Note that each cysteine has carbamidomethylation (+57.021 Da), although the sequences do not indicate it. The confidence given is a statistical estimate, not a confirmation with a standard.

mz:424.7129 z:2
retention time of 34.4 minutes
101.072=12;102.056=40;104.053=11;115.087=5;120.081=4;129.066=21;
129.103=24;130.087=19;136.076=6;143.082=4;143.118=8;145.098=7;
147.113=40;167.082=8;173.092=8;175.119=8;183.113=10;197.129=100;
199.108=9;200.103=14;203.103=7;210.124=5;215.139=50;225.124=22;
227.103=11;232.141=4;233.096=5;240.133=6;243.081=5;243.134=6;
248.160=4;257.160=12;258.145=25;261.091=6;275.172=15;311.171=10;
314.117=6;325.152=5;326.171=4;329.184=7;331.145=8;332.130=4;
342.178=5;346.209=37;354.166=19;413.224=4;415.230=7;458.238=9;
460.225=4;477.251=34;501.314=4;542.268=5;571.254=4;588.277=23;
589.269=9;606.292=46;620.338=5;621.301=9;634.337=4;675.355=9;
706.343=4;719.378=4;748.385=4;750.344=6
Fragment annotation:
y(1) 147.113
y(2) 275.172
y(3) 346.209
y(4) 477.251
y(5) 606.292
y(6) 719.378
b(2) 243.134
y(1)-H2O 129.103
y(1)-NH3 130.087
y(2)-H2O 257.160
y(2)-NH3 258.145
y(3)-NH3 329.184
y(4)-NH3 460.225
y(5)-H2O 588.277
y(5)-NH3 589.269
b(2)-H2O 225.124
b(3)-H2O 354.166
a(1) 102.056
a(2) 215.139
AQ internal 200.103
EM-CO internal 233.096
EM-H2O internal 243.081
EM internal 261.091
EMA-H2O internal 314.117
MAQ internal 331.145
EMA internal 332.130
imm(Q) 101.072
imm(M) 104.053
Rank 1: EIEMAQK [0.98]
Monoisotopic mass: 847.4110 Da
Precursor error: +0.3 ppm
Intensity explained: 60%
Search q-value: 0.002
Stretches of unproven order: none

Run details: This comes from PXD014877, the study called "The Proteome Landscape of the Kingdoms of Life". Sample conditions: organism: Gallus gallus; fraction: high-pH fraction 7. enzyme=trypsin. Fragmentation by HCD; spectra measured on Q Exactive.